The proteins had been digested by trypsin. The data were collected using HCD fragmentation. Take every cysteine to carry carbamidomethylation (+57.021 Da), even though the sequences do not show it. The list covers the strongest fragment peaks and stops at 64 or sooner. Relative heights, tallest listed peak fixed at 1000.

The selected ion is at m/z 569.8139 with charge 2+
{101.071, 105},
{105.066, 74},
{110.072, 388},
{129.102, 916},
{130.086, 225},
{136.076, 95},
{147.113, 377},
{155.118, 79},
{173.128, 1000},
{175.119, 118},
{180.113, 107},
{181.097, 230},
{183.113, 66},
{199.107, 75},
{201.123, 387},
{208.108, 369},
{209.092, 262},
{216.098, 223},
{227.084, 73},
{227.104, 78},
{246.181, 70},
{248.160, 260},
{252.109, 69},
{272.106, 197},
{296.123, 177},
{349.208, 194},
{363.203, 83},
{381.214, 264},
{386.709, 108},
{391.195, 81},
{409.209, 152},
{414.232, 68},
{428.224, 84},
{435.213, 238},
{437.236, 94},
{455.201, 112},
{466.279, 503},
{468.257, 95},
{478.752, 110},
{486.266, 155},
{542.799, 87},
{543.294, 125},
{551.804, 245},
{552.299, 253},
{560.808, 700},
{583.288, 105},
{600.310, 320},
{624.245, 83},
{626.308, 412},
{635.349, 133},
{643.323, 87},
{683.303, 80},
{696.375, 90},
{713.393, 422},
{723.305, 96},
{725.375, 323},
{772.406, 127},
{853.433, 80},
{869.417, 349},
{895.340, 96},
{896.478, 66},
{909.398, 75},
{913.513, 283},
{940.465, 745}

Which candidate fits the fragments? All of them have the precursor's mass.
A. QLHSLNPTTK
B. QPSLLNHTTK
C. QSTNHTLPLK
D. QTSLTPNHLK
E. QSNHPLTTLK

The answer is QPSLLNHTTK, option B.

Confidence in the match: 99%
Peaks accounted for: 101.071 (a1) | 110.072 (Imm-H) | 129.102 (y1-H2O) | 130.086 (y1-NH3) | 147.113 (y1) | 208.108 (b2-H2O) | 209.092 (b2-NH3) | 248.160 (y2) | 296.123 (b3-NH3) | 349.208 (y3) | 386.709 (b7-H2O++) | 409.209 (b4-NH3) | 437.236 (b8-H2O++) | 468.257 (y4-H2O) | 486.266 (y4) | 560.808 (prec-H2O++) | 583.288 (y5-NH3) | 600.310 (y5) | 635.349 (b6-H2O) | 713.393 (y6) | 772.406 (b7-H2O) | 896.478 (y8-NH3) | 913.513 (y8)